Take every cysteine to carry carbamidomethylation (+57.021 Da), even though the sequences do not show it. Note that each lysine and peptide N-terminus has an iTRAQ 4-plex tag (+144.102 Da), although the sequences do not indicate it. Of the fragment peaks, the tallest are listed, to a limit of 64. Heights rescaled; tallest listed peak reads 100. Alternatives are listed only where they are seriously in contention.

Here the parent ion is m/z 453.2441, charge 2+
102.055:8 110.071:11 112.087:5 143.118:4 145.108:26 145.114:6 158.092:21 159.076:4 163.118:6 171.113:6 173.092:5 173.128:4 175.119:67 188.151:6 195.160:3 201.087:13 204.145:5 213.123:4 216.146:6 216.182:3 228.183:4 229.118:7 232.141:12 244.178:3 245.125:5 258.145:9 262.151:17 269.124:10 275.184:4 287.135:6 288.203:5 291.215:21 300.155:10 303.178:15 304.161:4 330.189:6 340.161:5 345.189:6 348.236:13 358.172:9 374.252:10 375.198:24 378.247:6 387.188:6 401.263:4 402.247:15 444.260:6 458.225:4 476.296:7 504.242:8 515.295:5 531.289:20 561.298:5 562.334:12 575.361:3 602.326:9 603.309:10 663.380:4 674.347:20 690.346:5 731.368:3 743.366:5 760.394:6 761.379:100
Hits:
#1 SAVEAER: firm, 99%
PTMs: only the fixed ones
Formula: C34[13C]3H64N11[15N]O14
Calculated mass: 904.4736 Da
Share of listed intensity explained: 45%
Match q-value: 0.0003
Precursor neutral mass: 904.474 Da
Residues whose order the peaks leave open: none
Fragment matches:
102.055 imm(E)
112.087 imm(R-NH3)
145.108 cleaved tag
158.092 y(1)-NH3
175.119 y(1)
204.145 a(1)
232.141 b(1)
275.184 a(2)
287.135 y(2)-NH3
300.155 internal AVE
303.178 b(2)
304.161 y(2)
358.172 y(3)-NH3
374.252 a(3)
375.198 y(3)
402.247 b(3)
504.242 y(4)
531.289 b(4)
602.326 b(5)
603.309 y(5)
674.347 y(6)
731.368 b(6)

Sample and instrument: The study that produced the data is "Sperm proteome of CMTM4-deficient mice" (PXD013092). Species: Mus musculus. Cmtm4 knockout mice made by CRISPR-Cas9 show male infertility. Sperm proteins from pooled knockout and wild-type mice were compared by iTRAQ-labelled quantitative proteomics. The sample: material: sperm; itraq mix: Cmtm4 knockout and wild type. Digestion enzyme: trypsin. Acquisition instrument: Q Exactive.